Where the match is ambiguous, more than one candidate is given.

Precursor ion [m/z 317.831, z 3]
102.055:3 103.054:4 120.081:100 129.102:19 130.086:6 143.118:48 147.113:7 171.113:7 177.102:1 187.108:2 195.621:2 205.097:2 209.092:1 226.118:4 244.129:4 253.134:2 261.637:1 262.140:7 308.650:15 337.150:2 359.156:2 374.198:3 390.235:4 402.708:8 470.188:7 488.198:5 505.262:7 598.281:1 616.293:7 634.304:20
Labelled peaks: immonium F 120.08, internal-GI-CO 143.12, y(5) 634.30, y(1)-H2O 129.10, y(5)-H2O^2 308.65, y(7)^2 402.71, y(2) 262.14, y(5)-H2O 616.29, y(4) 505.26, y(1) 147.11, internal-GI 171.11, y(1)-NH3 130.09, internal-EDKD 488.20, y(3) 390.24, y(2)-H2O 244.13, immonium E 102.06, y(6)^2 374.20, internal-DKD 359.16, y(4)^2 253.13, y(3)-NH3^2 187.11, b(2) 205.10, y(3)^2 195.62, a(2) 177.10
ID: FGIEDKDK [very high]
PTMs: none; Chemical formula: C42H66N10O15; Theoretical neutral mass: 950.4709 Da; Matched intensity: 93%; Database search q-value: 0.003; Protein: DNA repair protein RAD50 (RAD50, Q92878); Neutral mass: 950.471 Da; Order not shown by the fragments: none

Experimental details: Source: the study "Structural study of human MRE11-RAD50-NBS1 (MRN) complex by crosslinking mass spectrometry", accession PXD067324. The sample comes from Homo sapiens. Sample conditions: material: purified recombinant MRN complex with ATM and DNA; strain: Expi293F (expression host); treatment: BS3 crosslinking with 80 bp dsDNA, ATP and ATM; extract: in-gel trypsin digest. The proteins had been digested by trypsin. Acquired on Orbitrap Exploris 480. Fragment m/z values are singly charged equivalents where a charge could be assigned, and as recorded otherwise.